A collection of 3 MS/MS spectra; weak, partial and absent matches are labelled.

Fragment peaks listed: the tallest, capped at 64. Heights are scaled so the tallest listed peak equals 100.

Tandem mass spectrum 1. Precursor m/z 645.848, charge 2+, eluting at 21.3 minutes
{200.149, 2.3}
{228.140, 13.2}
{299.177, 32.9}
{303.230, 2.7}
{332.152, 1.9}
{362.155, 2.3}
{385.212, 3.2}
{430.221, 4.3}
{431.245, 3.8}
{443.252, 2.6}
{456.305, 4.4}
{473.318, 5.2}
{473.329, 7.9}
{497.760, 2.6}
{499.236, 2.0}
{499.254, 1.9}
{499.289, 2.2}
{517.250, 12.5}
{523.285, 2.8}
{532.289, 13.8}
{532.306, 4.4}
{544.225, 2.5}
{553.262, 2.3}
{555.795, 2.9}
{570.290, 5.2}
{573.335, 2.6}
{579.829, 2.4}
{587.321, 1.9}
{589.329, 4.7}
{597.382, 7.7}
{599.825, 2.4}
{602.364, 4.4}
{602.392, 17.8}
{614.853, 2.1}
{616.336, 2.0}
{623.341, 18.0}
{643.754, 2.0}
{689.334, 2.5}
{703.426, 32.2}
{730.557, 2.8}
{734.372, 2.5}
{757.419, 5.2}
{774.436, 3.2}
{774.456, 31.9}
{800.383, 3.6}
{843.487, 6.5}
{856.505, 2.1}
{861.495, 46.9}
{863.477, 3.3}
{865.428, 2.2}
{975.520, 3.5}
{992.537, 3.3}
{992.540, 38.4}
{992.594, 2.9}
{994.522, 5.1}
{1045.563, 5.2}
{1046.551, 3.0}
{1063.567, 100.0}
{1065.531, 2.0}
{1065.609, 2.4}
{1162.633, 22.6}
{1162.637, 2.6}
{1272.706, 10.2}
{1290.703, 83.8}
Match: (cam)-AVAMSATEGLKR
Posterior probability: 0.80
Fragment matches:
{200.149, 2.3} <unassigned>
{228.140, 13.2} <b2>
{299.177, 32.9} <b3>
{303.230, 2.7} <unassigned>
{332.152, 1.9} <unassigned>
{362.155, 2.3} <unassigned>
{385.212, 3.2} <unassigned>
{430.221, 4.3} <b4>
{431.245, 3.8} <y8^2+>
{443.252, 2.6} <unassigned>
{456.305, 4.4} <y4-17>
{473.318, 5.2} <y4>
{473.329, 7.9} <unassigned>
{497.760, 2.6} <unassigned>
{499.236, 2.0} <b5-18>
{499.254, 1.9} <unassigned>
{499.289, 2.2} <unassigned>
{517.250, 12.5} <b5>
{523.285, 2.8} <y10-18^2+>
{532.289, 13.8} <y10^2+>
{532.306, 4.4} <unassigned>
{544.225, 2.5} <unassigned>
{553.262, 2.3} <unassigned>
{555.795, 2.9} <unassigned>
{570.290, 5.2} <unassigned>
{573.335, 2.6} <unassigned>
{579.829, 2.4} <unassigned>
{587.321, 1.9} <unassigned>
{589.329, 4.7} <unassigned>
{597.382, 7.7} <unassigned>
{599.825, 2.4} <unassigned>
{602.364, 4.4} <y5>
{602.392, 17.8} <unassigned>
{614.853, 2.1} <unassigned>
{616.336, 2.0} <unassigned>
{623.341, 18.0} <unassigned>
{643.754, 2.0} <unassigned>
{689.334, 2.5} <b7>
{703.426, 32.2} <y6>
{730.557, 2.8} <unassigned>
{734.372, 2.5} <unassigned>
{757.419, 5.2} <y7-17>
{774.436, 3.2} <unassigned>
{774.456, 31.9} <y7>
{800.383, 3.6} <b8-18>
{843.487, 6.5} <y8-18>
{856.505, 2.1} <unassigned>
{861.495, 46.9} <y8>
{863.477, 3.3} <unassigned>
{865.428, 2.2} <unassigned>
{975.520, 3.5} <y9-17>
{992.537, 3.3} <y9>
{992.540, 38.4} <unassigned>
{992.594, 2.9} <unassigned>
{994.522, 5.1} <unassigned>
{1045.563, 5.2} <y10-18>
{1046.551, 3.0} <y10-17>
{1063.567, 100.0} <y10>
{1065.531, 2.0} <unassigned>
{1065.609, 2.4} <unassigned>
{1162.633, 22.6} <y11>
{1162.637, 2.6} <unassigned>
{1272.706, 10.2} <unassigned>
{1290.703, 83.8} <parent>

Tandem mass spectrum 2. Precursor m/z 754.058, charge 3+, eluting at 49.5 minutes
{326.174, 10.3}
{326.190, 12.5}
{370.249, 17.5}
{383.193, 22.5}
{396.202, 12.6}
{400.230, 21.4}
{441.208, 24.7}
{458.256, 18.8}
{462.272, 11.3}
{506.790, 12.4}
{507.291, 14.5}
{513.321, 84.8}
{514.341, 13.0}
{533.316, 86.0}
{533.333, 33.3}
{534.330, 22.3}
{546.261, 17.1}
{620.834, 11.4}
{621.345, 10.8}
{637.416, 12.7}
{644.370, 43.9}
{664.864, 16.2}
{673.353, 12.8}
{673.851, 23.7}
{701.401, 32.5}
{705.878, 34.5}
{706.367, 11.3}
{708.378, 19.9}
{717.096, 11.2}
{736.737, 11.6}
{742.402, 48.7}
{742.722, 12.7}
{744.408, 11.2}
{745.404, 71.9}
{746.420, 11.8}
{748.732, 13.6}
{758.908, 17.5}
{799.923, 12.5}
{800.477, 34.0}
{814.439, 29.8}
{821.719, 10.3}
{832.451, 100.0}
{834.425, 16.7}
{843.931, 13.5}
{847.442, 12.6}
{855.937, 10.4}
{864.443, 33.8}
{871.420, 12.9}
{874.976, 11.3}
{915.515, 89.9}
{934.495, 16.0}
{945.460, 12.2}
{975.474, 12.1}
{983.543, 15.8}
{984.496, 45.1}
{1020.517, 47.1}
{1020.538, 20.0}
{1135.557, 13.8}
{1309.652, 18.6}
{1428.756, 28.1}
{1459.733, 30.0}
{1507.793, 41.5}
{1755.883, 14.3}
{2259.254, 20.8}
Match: AKGIYPAVDPLDSTSTMLQPR
Posterior probability: 0.99
Bonds covered: 13 of 20
Species: Arabidopsis thaliana
Order taken from the database: A1-I4, P6-A7, S13-T14, Q19-R21
Fragment matches:
{326.174, 10.3} <internal DPL>
{326.190, 12.5} <unassigned>
{370.249, 17.5} <b4>
{383.193, 22.5} <unassigned>
{396.202, 12.6} <unassigned>
{400.230, 21.4} <y3>
{441.208, 24.7} <unassigned>
{458.256, 18.8} <b9^2+>
{462.272, 11.3} <unassigned>
{506.790, 12.4} <b10^2+>
{507.291, 14.5} <b10^2+ M+1>
{513.321, 84.8} <y4>
{514.341, 13.0} <unassigned>
{533.316, 86.0} <b5>
{533.333, 33.3} <unassigned>
{534.330, 22.3} <unassigned>
{546.261, 17.1} <unassigned>
{620.834, 11.4} <b12^2+>
{621.345, 10.8} <unassigned>
{637.416, 12.7} <unassigned>
{644.370, 43.9} <y5>
{664.864, 16.2} <unassigned>
{673.353, 12.8} <y12^2+>
{673.851, 23.7} <unassigned>
{701.401, 32.5} <b7>
{705.878, 34.5} <b14-18^2+>
{706.367, 11.3} <b14-17^2+>
{708.378, 19.9} <unassigned>
{717.096, 11.2} <unassigned>
{736.737, 11.6} <unassigned>
{742.402, 48.7} <unassigned>
{742.722, 12.7} <unassigned>
{744.408, 11.2} <unassigned>
{745.404, 71.9} <y6>
{746.420, 11.8} <unassigned>
{748.732, 13.6} <unassigned>
{758.908, 17.5} <unassigned>
{799.923, 12.5} <b16-18^2+>
{800.477, 34.0} <b8>
{814.439, 29.8} <y7-18>
{821.719, 10.3} <unassigned>
{832.451, 100.0} <y7>
{834.425, 16.7} <unassigned>
{843.931, 13.5} <unassigned>
{847.442, 12.6} <unassigned>
{855.937, 10.4} <y16-17^2+>
{864.443, 33.8} <y16^2+>
{871.420, 12.9} <unassigned>
{874.976, 11.3} <unassigned>
{915.515, 89.9} <b9>
{934.495, 16.0} <unassigned>
{945.460, 12.2} <unassigned>
{975.474, 12.1} <unassigned>
{983.543, 15.8} <unassigned>
{984.496, 45.1} <unassigned>
{1020.517, 47.1} <y9>
{1020.538, 20.0} <unassigned>
{1135.557, 13.8} <y10>
{1309.652, 18.6} <unassigned>
{1428.756, 28.1} <b14>
{1459.733, 30.0} <unassigned>
{1507.793, 41.5} <unassigned>
{1755.883, 14.3} <unassigned>
{2259.254, 20.8} <unassigned>

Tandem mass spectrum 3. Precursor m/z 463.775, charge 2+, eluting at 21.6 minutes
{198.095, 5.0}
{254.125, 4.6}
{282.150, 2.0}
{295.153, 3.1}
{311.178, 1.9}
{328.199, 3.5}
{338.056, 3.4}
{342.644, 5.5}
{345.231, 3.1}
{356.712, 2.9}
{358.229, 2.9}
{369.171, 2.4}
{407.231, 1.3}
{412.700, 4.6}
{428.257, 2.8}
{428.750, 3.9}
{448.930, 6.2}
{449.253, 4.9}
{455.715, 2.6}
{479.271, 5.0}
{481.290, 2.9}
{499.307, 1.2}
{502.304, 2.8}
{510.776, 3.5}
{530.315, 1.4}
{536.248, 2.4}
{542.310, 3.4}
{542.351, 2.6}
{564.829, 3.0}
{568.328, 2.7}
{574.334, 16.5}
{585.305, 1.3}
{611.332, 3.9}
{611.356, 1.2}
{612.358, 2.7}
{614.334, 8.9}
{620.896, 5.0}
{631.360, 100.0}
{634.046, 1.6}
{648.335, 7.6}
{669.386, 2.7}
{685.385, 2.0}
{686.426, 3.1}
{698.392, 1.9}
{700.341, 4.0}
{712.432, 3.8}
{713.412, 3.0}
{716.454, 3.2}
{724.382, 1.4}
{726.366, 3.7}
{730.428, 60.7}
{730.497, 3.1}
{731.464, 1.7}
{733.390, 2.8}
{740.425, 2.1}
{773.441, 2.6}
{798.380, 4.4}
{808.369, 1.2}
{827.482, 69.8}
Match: VPVGGATLGR
Posterior probability: 0.99
Bonds covered: 5 of 9
Species: Arabidopsis thaliana
Order taken from the database: G5-T7, L8-R10
Fragment matches:
{198.095, 5.0} <unassigned>
{254.125, 4.6} <unassigned>
{282.150, 2.0} <unassigned>
{295.153, 3.1} <unassigned>
{311.178, 1.9} <unassigned>
{328.199, 3.5} <y3-17>
{338.056, 3.4} <unassigned>
{342.644, 5.5} <unassigned>
{345.231, 3.1} <y3>
{356.712, 2.9} <y8-18^2+>
{358.229, 2.9} <unassigned>
{369.171, 2.4} <unassigned>
{407.231, 1.3} <unassigned>
{412.700, 4.6} <unassigned>
{428.257, 2.8} <unassigned>
{428.750, 3.9} <unassigned>
{448.930, 6.2} <unassigned>
{449.253, 4.9} <unassigned>
{455.715, 2.6} <unassigned>
{479.271, 5.0} <unassigned>
{481.290, 2.9} <unassigned>
{499.307, 1.2} <y5-18>
{502.304, 2.8} <unassigned>
{510.776, 3.5} <unassigned>
{530.315, 1.4} <unassigned>
{536.248, 2.4} <unassigned>
{542.310, 3.4} <unassigned>
{542.351, 2.6} <unassigned>
{564.829, 3.0} <unassigned>
{568.328, 2.7} <unassigned>
{574.334, 16.5} <y6>
{585.305, 1.3} <unassigned>
{611.332, 3.9} <unassigned>
{611.356, 1.2} <unassigned>
{612.358, 2.7} <unassigned>
{614.334, 8.9} <y7-17>
{620.896, 5.0} <unassigned>
{631.360, 100.0} <y7>
{634.046, 1.6} <unassigned>
{648.335, 7.6} <unassigned>
{669.386, 2.7} <unassigned>
{685.385, 2.0} <unassigned>
{686.426, 3.1} <unassigned>
{698.392, 1.9} <unassigned>
{700.341, 4.0} <unassigned>
{712.432, 3.8} <unassigned>
{713.412, 3.0} <unassigned>
{716.454, 3.2} <unassigned>
{724.382, 1.4} <unassigned>
{726.366, 3.7} <unassigned>
{730.428, 60.7} <y8>
{730.497, 3.1} <unassigned>
{731.464, 1.7} <unassigned>
{733.390, 2.8} <unassigned>
{740.425, 2.1} <unassigned>
{773.441, 2.6} <unassigned>
{798.380, 4.4} <unassigned>
{808.369, 1.2} <unassigned>
{827.482, 69.8} <y9>

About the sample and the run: This sample is of Arabidopsis thaliana origin. Digestion was done with trypsin. How were the spectra acquired? On timsTOF Pro, using CID.